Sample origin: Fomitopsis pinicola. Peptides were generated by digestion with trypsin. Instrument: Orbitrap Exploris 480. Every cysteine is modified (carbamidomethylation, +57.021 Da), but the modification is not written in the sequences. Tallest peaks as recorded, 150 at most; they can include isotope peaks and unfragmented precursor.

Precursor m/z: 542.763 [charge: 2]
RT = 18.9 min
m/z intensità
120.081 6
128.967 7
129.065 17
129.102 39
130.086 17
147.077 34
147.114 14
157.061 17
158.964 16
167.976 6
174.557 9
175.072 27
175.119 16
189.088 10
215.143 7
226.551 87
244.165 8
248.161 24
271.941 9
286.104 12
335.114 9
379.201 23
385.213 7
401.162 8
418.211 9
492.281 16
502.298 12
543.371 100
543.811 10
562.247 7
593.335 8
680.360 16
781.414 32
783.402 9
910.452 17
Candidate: SSETSTIMTK
Confidence: high
Other candidates: nothing close
Calculated monoisotopic mass: 1083.5118 Da | Matched intensity: 46% | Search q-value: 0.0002 | Source protein: Cytoskeleton assembly control protein (FOMPIDRAFT_1144834, S8EA64) | Precursor neutral mass: 1083.511 Da
Fragment matches: y1-H2O = 129.102, a2 = 147.077, y7 = 781.414, b2 = 175.072, y2 = 248.161, y3 = 379.201, y1-NH3 = 130.086, y8 = 910.452, b2-H2O = 157.061, y4 = 492.281, y6 = 680.360, y1 = 147.114, b3-H2O = 286.104, int. TS = 189.088, y5 = 593.335